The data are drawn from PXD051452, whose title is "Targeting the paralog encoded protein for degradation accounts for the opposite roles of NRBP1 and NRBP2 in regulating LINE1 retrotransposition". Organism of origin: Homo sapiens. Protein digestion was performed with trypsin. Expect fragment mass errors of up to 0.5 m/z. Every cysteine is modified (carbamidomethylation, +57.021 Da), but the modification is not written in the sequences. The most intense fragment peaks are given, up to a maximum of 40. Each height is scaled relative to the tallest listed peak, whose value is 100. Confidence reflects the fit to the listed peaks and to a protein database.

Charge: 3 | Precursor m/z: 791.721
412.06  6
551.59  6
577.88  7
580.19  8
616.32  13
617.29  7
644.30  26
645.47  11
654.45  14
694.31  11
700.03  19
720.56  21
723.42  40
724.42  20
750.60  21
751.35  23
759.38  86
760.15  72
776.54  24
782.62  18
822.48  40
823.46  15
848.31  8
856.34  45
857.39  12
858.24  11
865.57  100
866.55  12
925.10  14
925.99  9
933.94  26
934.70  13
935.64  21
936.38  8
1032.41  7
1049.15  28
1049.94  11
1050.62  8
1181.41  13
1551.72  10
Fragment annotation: 865.57 = y15++; 759.38 = y13++; 856.34 = b7; 723.42 = y6; 822.48 = y7; 1049.15 = y18++; 933.94 = y16++; 644.30 = b5; 776.54 = b13++; 750.60 = y13-H2O++; 935.64 = y8; 724.42 = y6 M+1; 700.03 = y18+++; 823.46 = y7 M+1; 925.10 = y16-H2O++; 616.32 = a5; 1181.41 = b10; 857.39 = b7 M+1; 645.47 = b5 M+1; 1551.72 = b13; 936.38 = b16++ or b8-NH3; 1032.41 = y9-NH3; 412.06 = y7++
Candidates: {"YLTEHPDPNNE[Methyl]NIVGYNNKK": "unlikely"}